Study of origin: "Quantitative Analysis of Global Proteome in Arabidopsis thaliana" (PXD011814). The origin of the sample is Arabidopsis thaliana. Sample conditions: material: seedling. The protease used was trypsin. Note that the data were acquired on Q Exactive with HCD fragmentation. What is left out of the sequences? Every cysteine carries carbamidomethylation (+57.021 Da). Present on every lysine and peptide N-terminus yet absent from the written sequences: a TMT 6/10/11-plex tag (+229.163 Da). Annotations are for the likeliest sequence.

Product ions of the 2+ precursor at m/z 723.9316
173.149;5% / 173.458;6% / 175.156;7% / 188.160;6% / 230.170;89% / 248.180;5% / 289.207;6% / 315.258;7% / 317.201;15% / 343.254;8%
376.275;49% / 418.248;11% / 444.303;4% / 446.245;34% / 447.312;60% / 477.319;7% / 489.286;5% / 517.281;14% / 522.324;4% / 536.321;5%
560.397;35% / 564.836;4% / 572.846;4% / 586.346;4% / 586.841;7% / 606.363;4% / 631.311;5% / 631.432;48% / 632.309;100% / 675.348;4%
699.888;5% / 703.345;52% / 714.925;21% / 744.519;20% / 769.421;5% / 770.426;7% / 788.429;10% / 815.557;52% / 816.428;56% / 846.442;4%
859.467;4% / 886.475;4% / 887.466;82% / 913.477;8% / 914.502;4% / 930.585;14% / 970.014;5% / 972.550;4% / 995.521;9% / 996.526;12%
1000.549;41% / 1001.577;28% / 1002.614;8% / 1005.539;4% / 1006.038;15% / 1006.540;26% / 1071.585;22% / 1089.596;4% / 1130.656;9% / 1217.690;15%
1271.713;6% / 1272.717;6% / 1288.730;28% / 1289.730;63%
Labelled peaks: 376.275 = y1 +K, 447.312 = y2 +A, 560.397 = y3 +I, 631.432 = y4 +A, 744.519 = y5 +L, 815.557 = y6 +A, 930.585 = y7 +D, 1130.656 = y9 +EA, 317.201 = b1 +S, 446.245 = b2 +E, 517.281 = b3 +A, 632.309 = b4 +D, 703.345 = b5 +A, 816.428 = b6 +L, 887.466 = b7 +A, 1000.549 = b8 +I, 1071.585 = b9 +A, 289.207 = a1, 418.248 = a2, 489.286 = a3, 675.348 = a5, 788.429 = a6, 859.467 = a7, 972.550 = a8, 714.925 = precursor-H2O 2+, 230.170 = cleaved tag
Best match: SEADALAIAK [99%]
Elemental formula: C58[13C]8H113N13[15N]2O20 | Monoisotopic mass: 1445.8495 Da | Backbone bonds with an ion: 9 of 9 | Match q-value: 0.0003 | Neutral mass: 1445.849 Da